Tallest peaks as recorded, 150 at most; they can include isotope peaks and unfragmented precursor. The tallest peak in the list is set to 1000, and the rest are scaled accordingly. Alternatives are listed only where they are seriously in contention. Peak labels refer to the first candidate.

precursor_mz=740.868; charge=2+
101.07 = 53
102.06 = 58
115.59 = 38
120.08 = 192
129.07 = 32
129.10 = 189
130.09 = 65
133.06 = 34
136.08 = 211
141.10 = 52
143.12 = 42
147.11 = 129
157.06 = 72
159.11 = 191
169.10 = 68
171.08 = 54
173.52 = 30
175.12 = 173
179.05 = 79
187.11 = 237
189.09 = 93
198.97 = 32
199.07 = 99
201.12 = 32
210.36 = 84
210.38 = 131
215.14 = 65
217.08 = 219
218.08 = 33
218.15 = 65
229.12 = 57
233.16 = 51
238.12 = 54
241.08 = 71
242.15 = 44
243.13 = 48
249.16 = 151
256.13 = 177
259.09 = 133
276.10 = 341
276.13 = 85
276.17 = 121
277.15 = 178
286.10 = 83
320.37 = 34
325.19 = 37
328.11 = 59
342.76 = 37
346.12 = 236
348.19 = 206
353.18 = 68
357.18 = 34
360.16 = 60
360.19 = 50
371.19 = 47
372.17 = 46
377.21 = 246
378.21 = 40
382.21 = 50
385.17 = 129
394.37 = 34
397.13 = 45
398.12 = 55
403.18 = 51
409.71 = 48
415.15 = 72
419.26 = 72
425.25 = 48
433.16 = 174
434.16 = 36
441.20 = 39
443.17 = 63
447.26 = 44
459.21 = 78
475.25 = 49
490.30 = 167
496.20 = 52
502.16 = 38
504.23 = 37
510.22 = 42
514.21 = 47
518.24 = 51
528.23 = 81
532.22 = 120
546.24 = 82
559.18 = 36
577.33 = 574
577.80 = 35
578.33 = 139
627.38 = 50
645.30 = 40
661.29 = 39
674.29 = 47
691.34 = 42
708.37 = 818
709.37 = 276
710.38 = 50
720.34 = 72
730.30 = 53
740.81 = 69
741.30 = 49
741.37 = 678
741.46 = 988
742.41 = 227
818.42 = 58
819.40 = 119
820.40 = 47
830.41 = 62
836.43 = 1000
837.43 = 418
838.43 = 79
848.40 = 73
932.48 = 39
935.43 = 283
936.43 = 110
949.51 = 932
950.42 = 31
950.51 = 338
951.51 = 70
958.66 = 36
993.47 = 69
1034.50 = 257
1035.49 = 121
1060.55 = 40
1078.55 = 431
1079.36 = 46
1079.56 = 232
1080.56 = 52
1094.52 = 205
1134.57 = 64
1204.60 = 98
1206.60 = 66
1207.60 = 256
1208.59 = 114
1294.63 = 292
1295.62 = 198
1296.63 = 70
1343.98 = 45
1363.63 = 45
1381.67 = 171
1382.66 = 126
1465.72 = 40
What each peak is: y1 = 175.12, y2 = 276.17, y3 = 377.21, y4 = 490.30, y5 = 577.33, y6 = 708.37, y7 = 836.43, y8 = 949.51, y9 = 1078.55, y10 = 1207.60, y11 = 1294.63, y12 = 1381.67, y12^2 = 691.34, b2 = 187.11, b4 = 403.18, b5 = 532.22, b6 = 645.30, y3-17 = 360.19, y7-18 = 818.42, y7-17 = 819.40, y7-18^2 = 409.71, y8-17 = 932.48, y9-18 = 1060.55, b2-18 = 169.10, b3-18 = 256.13, b4-18 = 385.17, b5-18 = 514.21, a2 = 159.11, a5 = 504.23, internal-SE-28 = 189.09, internal-SE-18 = 199.07, internal-SL = 201.12, internal-LT = 215.14, internal-SE = 217.08, internal-EE-18 = 241.08, internal-LQ = 242.15, internal-EL = 243.13, internal-EE = 259.09, internal-SEE-18 = 328.11, internal-SEE = 346.12, internal-ELQ-18 = 353.18, internal-ELQ = 371.19, internal-EEL = 372.17, internal-SSEE = 433.16, internal-SEEL = 459.21, Imm-Q = 101.07, Imm-E = 102.06, internal-SE 13C = 218.08, y3 13C = 378.21, internal-SSEE 13C = 434.16, y5 13C = 578.33, y6 13C = 709.37, y6 13C2 = 710.38, y7-17 13C = 820.40, y7 13C = 837.43, y7 13C2 = 838.43, y8 13C = 950.51, y8 13C2 = 951.51, y9 13C = 1079.56, y9 13C2 = 1080.56, y10 13C = 1208.59, y11 13C = 1295.62, y11 13C2 = 1296.63
Rank 1: VSSEELQMSLTTR
Confidence: high, 99%
Not ruled out: none
Modified residues: none; Calculated mass: 1479.7239 Da; Bond coverage: 12 of 12; Source protein: Unconventional myosin-VI-like isoform X1 (LOC116306798, A0A6P8J413); Order not shown by the fragments: none

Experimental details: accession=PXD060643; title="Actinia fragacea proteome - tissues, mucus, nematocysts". The sample under study is from Actinia fragacea. The peptides result from digestion with trypsin. Which instrument? Q Exactive HF.